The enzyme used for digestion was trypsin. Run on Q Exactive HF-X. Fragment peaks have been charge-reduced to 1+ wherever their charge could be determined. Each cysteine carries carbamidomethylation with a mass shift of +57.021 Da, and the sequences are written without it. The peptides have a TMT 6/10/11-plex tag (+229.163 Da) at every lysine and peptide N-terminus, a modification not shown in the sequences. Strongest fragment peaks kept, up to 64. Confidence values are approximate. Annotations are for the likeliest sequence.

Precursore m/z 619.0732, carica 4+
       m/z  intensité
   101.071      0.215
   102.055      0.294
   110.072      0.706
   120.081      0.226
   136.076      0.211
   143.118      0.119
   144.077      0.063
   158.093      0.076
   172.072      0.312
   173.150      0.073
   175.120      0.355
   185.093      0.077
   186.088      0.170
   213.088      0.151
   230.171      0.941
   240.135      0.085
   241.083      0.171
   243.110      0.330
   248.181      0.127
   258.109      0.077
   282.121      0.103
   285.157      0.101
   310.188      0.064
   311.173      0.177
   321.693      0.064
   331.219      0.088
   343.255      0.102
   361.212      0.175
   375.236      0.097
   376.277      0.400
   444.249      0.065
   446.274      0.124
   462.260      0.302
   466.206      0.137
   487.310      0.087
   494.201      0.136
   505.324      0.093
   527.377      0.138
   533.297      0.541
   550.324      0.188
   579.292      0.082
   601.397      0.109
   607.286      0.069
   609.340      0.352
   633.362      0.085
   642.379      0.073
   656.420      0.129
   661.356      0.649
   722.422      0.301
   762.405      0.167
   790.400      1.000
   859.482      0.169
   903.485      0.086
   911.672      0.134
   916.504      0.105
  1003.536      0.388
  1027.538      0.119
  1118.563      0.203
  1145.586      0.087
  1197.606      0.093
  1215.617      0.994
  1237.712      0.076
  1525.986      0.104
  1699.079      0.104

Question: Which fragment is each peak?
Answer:
- 175.120: y1 +R
- 375.236: y3 +SI
- 446.274: y4 +A
- 609.340: y5 +Y
- 722.422: y6 +L
- 859.482: y7 +H
- 916.504: y8 +G
- 1003.536: y9 +S
- 1118.563: y10 +D
- 1215.617: y11 +P
- 361.212: b1 +M
- 462.260: b2 +T
- 533.297: b3 +A
- 661.356: b4 +Q
- 790.400: b5 +E
- 903.485: b6 +L
- 1145.586: b9 +ANG
- 158.093: y1-NH3
- 1197.606: y11-H2O
- 444.249: b2-H2O
- 633.362: a4
- 762.405: a5
- 144.077: internal NG-CO
- 172.072: internal NG
- 185.093: internal PD-CO
- 186.088: internal AN
- 213.088: internal PD
- 243.110: internal ANG
- 258.109: internal QE
- 282.121: internal SGH
- 285.157: internal NGI
- 494.201: internal PDSGH
- 607.286: internal PDSGHL
- 101.071: imm Q
- 102.055: imm E
- 110.072: imm H
- 136.076: imm Y
- 230.171: tag ion

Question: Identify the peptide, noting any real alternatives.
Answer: MTAQELANGIPDSGHLYASIR, confident

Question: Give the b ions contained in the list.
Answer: b1, b2, b3, b4, b5, b6 and b9.

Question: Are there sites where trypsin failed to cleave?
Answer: None.